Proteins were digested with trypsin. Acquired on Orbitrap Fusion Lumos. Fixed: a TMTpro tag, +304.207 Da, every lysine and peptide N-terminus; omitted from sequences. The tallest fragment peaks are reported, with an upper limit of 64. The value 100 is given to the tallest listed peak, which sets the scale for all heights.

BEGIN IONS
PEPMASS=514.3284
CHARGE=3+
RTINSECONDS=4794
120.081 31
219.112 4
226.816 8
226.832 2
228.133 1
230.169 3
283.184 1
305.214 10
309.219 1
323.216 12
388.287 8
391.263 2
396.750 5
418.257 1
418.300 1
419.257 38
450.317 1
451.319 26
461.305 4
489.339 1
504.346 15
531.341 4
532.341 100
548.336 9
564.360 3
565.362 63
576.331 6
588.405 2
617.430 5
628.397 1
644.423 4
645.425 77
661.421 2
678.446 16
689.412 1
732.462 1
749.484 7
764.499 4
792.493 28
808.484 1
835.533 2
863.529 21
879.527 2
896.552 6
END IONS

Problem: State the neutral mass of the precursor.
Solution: By the relation M = (m/z − 1.00728) × 3, M is 1539.963 Da.

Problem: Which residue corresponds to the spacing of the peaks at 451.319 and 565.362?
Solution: Observed difference: 114.043. Matching residue: asparagine (N). Residue mass: 114.043.

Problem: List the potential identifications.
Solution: {"NIIFAINK": "99%"}

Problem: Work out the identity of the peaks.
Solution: imm. F = 120.081 | internal FA = 219.112 | internal IN = 228.133 | y2^2+ = 283.184 | intact tag = 305.214 | a1 = 391.263 | b1 = 419.257 | y1 = 451.319 | a2 = 504.346 | b2 = 532.341 | y2-17 = 548.336 | y2 = 565.362 | a3 = 617.430 | b3-17 = 628.397 | b3 = 645.425 | y3-17 = 661.421 | y3 = 678.446 | y4-17 = 732.462 | y4 = 749.484 | a4 = 764.499 | b4 = 792.493 | a5 = 835.533 | b5 = 863.529 | y5-17 = 879.527 | y5 = 896.552

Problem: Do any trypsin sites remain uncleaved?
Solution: There are none.

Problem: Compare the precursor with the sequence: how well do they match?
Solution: The m/z calculates to 514.3284, so the error is 0.0 ppm.

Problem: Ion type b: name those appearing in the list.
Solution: b1, b2, b3, b4 and b5.

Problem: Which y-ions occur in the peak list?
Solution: y1, y2, y3, y4 and y5.